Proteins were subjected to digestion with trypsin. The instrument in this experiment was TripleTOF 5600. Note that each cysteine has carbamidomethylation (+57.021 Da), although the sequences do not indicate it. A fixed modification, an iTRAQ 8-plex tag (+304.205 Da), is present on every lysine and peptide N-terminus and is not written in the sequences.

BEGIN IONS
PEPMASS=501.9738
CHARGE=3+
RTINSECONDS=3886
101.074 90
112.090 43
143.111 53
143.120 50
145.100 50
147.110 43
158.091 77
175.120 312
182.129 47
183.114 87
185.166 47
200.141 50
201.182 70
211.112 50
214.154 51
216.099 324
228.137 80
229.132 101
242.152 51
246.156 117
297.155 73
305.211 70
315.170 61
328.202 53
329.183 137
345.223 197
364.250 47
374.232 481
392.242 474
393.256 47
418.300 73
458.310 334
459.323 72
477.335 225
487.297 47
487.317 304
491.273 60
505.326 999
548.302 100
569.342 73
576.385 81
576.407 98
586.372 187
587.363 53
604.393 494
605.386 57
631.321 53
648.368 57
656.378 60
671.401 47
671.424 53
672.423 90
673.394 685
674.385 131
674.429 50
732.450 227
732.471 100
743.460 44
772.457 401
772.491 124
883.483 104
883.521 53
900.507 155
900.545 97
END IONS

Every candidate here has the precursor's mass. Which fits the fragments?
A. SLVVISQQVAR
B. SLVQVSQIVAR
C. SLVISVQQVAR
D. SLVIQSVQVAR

Which one? B, SLVQVSQIVAR. Count of matched b and y ions: 6 for A, 11 for B, 6 for C and 6 for D.

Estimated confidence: 0.99
Peak labels:
b2: 505.326
y6: 673.394
b3: 604.393
b1: 392.242
y7: 772.457
y4: 458.310
internal SQ: 216.099
y1: 175.120
b2-H2O: 487.317
b4: 732.450
a2: 477.335
y3: 345.223
y5: 586.372
internal SQI: 329.183
y2: 246.156
y8-NH3: 883.483
y2-NH3: 229.132
a3: 576.407
b6-H2O: 900.545
y1-NH3: 158.091
y5-NH3: 569.342
cleaved tag: 305.211
y6-NH3: 656.378
y3-NH3: 328.202
a1: 364.250